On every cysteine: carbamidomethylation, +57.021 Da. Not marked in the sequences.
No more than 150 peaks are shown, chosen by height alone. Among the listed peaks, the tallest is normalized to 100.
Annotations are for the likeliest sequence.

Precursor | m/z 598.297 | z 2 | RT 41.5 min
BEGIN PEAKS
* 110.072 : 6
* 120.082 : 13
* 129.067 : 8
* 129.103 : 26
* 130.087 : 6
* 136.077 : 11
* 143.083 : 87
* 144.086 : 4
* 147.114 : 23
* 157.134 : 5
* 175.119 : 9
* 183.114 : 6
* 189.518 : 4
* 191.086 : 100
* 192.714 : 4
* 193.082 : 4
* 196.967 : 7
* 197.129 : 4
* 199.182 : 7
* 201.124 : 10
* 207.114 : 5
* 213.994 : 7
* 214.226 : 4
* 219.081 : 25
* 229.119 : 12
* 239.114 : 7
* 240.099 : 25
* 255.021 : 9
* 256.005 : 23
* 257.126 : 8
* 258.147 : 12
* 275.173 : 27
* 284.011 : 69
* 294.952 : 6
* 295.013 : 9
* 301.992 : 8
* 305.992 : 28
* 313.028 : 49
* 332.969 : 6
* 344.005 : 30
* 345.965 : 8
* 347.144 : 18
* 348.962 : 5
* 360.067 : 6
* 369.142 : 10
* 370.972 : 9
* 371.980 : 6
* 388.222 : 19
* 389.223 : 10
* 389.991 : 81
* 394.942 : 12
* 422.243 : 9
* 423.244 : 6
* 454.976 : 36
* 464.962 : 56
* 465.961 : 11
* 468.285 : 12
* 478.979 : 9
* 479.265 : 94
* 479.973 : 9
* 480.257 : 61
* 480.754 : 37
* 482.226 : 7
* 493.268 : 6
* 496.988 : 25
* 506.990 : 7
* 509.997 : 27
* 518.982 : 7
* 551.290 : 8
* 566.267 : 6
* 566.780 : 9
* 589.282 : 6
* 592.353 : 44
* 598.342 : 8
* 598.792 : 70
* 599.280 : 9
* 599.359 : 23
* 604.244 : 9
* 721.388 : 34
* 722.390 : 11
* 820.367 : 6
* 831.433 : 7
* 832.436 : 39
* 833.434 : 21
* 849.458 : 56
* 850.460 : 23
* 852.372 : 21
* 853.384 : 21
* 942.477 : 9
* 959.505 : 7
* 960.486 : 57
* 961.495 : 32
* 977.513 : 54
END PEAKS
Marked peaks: 147.114 is y1 +K; 275.173 is y2 +Q; 422.243 is y3 +F; 479.265 is y4 +G; 592.353 is y5 +I; 721.388 is y6 +E; 849.458 is y7 +Q; 977.513 is y8 +Q; 219.081 is b2 +SM; 347.144 is b3 +Q; 604.244 is b5 +QE; 129.103 is y1-18; 130.087 is y1-17; 258.147 is y2-17; 959.505 is y8-18; 960.486 is y8-17; 480.257 is y8-18^2; 191.086 is a2; 257.126 is internal QQ; 120.082 is imm F; 480.754 is y8-18^2 M+1; 722.390 is y6 M+1; 850.460 is y7 M+1; 961.495 is y8-17 M+1
Sequences that fit:
1) SMQQEIGFQK: 99%
Elemental formula: C51H82N14O17S; Intensity explained: 41%; Backbone bonds with an ion: 8 of 9

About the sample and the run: Source organism: Homo sapiens. Fragmentation | HCD.